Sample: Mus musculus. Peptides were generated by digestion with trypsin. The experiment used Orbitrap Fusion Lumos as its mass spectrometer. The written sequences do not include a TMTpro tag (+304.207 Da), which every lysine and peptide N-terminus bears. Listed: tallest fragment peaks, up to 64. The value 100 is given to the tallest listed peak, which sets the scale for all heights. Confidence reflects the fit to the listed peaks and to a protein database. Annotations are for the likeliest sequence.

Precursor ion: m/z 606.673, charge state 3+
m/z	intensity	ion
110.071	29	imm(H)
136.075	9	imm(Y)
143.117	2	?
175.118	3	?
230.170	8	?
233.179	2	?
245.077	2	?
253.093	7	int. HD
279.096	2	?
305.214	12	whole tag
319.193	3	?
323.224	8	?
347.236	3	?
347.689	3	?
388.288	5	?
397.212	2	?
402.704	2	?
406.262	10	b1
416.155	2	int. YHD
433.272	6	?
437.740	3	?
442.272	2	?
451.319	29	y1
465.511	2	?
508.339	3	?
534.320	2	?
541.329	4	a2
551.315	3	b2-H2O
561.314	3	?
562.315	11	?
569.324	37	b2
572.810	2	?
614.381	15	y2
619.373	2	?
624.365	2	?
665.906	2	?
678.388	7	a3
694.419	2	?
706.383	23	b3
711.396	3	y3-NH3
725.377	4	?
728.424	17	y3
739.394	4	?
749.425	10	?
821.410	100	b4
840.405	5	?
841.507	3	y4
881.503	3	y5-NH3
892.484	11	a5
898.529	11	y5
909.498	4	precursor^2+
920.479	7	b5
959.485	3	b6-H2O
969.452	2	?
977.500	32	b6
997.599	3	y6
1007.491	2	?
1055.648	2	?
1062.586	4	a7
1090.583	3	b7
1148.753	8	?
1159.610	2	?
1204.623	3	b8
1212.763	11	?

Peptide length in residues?
Peptide length = 10 residues.

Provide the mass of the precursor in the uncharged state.
1816.997 Da, which is the difference m/z − 1.00728 multiplied by 3.

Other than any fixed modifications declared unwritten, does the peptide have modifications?
Nope.

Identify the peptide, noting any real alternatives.
TYHDVGLNYK
Chance of being right: 99%

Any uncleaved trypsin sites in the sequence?
None present.

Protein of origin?
Protein NDRG2 (Ndrg2, Q9QYG0), residues 67 to 76 (other genes whose proteins hold it: 1).

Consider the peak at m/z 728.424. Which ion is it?
At m/z 728.424: y3, corresponding to the last 3 residues (NYK), charge 1+.